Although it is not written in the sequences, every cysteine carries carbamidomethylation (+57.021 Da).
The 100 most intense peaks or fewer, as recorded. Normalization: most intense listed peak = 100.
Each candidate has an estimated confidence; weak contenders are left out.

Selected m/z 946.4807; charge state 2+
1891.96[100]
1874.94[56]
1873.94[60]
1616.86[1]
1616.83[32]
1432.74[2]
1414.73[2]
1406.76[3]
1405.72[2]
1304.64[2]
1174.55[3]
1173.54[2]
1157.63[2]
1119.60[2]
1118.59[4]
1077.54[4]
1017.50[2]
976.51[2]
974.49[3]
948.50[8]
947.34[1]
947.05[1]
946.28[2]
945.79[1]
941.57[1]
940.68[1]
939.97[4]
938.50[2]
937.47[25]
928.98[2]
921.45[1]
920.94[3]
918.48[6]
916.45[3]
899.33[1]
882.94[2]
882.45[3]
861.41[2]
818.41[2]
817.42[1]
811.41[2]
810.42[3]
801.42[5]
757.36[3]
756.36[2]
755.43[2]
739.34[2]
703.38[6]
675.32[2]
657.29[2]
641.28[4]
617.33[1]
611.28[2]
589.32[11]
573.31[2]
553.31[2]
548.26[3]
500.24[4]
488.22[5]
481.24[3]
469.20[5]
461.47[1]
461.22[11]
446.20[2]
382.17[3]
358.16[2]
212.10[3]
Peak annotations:
1891.96: prec
1616.83: y15
937.47: prec-H2O^2
589.32: y5
461.22: y4
918.48: y8
703.38: y13^2
1118.59: y10
974.49: b9
757.36: b7-NH3
882.45: y16^2
756.36: b7-H2O
446.20: FPNS internal
657.29: b6-H2O
675.32: b6
1119.60: y10 isotope
1173.54: b11-NH3
1414.73: b13-NH3
861.41: b8
1405.72: y13
817.42: y7
Call: QFPNSTVSITDIKPCGK [secure]
Modified residues: only the fixed ones
Molecular formula: C82H134N22O27S
Calculated monoisotopic mass: 1890.9509 Da
Bonds covered: 10 of 16
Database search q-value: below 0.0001
Neutral mass: 1890.947 Da

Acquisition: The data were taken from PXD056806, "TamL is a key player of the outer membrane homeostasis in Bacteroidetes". The sample material stems from Flavobacterium johnsoniae. The proteins underwent trypsin digestion. The peptides were measured on timsTOF Pro.